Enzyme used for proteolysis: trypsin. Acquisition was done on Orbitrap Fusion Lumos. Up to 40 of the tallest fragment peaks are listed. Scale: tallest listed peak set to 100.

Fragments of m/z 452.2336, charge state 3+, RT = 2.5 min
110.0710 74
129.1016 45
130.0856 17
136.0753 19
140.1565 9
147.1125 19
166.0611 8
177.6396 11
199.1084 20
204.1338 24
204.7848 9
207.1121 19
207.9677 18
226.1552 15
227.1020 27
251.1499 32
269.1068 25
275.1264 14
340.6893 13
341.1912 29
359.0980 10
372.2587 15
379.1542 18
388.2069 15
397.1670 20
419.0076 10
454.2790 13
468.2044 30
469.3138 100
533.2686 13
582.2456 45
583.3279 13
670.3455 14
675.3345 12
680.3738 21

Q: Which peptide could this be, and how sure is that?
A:
  LHHSEAPELHGK, 0.99

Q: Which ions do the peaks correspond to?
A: immonium H (110.0710), y1-H2O+ (129.1016), b2+ (251.1499), y3+ (341.1912), y2+ (204.1338), y6+ (680.3738), y1+ (147.1125), y1-NH3+ (130.0856), b3+ (388.2069), y5+ (583.3279), y4+ (454.2790), y6++ (340.6893)

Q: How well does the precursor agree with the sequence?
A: Expected m/z 452.2336; deviation 0.0 ppm.

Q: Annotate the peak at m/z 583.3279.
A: The peak at m/z 583.3279 is y5+: the last 5 residues (ELHGK), charge 1+.

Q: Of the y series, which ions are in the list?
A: y1, y2, y3, y4, y5 and y6.